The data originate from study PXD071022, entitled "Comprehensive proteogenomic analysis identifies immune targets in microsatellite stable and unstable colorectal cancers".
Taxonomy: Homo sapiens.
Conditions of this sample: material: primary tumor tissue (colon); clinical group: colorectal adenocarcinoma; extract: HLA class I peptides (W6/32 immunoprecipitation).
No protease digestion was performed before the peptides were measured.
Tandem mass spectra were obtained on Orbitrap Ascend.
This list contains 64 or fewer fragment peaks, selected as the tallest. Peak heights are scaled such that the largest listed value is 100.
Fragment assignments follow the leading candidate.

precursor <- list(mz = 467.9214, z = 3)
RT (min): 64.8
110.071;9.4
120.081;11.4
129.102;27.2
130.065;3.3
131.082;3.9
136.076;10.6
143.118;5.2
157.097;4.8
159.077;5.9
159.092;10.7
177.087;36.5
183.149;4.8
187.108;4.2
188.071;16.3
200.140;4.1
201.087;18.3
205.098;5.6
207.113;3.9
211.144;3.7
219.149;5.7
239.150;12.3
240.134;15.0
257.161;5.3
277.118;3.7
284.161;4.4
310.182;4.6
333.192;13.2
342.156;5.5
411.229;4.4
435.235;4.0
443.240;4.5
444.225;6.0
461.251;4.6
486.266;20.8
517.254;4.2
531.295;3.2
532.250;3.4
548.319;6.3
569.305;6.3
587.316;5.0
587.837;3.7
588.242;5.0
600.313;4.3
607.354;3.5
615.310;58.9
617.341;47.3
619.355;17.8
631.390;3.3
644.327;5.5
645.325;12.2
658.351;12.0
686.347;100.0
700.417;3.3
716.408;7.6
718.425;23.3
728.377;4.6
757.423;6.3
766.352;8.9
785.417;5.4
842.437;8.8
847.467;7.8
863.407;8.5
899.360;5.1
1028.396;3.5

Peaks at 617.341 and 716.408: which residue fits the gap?
The step is 99.067; valine (V) has residue mass 99.068 and matches it.

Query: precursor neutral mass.
It is 1400.742 Da, since (m/z − 1.00728) × 3 gives that value.

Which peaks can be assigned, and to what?
mz,ion
205.098,y1 +W
333.192,y2 +K
461.251,y3 +Q
617.341,y5 +GV
716.408,y6 +V
486.266,b4
615.310,b5 +E
686.347,b6 +A
785.417,b7 +V
842.437,b8 +G
443.240,y3-H2O
444.225,y3-NH3
600.313,y5-NH3
587.316,a5
658.351,a6
757.423,a7
129.102,int(VG-CO)
157.097,int(VG)
201.087,int(EA)
257.161,int(QK)
159.092,imm W

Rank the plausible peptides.
RTLDEAVGVQKW
Confidence: near certain, 99%

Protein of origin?
Bridge-like lipid transfer protein family member 2 (BLTP2, Q14667), residues 836 to 847.

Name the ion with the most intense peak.
m/z 686.347 is labelled b6, which refers to the first 6 residues (RTLDEA), charge 1+.

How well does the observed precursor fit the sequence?
The expected m/z is 467.9210, making the error +0.8 ppm.